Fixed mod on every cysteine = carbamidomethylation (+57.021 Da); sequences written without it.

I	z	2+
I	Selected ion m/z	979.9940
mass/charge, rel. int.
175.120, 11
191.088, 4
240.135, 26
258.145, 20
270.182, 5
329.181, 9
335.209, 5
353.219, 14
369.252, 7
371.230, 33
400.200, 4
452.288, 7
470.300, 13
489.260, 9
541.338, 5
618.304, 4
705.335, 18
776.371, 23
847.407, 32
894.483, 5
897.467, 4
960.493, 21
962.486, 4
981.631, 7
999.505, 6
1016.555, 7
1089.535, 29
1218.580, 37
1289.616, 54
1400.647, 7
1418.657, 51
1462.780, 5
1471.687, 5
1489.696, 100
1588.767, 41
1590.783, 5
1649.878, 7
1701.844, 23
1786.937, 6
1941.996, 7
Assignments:
- y1, 175.120
- b2-H2O, 240.135
- b2, 258.145
- b3-H2O, 353.219
- b3, 371.230
- b4-H2O, 452.288
- b4, 470.300
- y3, 489.260
- b5, 541.338
- y4, 618.304
- y5, 705.335
- y6, 776.371
- y7, 847.407
- y8, 960.493
- b9, 999.505
- y9, 1089.535
- y10, 1218.580
- y11, 1289.616
- y12-H2O, 1400.647
- y12, 1418.657
- y13-H2O, 1471.687
- y13, 1489.696
- y14, 1588.767
- y15, 1701.844
Putative peptide: EKLVAEAEELAASEQWR
Match probability: 99%
Alternatives: -
Modified residues: none | Chemical formula: C85H135N23O30 | Explained intensity: 86% | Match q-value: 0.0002 | Measured neutral mass: 1957.973 Da | Order not fixed by the main ion series: E1-K2, Q15-W16

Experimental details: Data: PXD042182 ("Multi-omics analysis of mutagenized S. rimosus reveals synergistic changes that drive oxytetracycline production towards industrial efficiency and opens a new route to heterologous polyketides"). Organism: Streptomyces rimosus subsp. rimosus. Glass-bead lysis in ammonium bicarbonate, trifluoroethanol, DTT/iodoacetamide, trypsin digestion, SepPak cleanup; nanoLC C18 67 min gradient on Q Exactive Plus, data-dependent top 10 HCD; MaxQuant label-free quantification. Sample conditions: material: cells. The protease used was trypsin. Note that fragments of known charge are reported as if singly charged.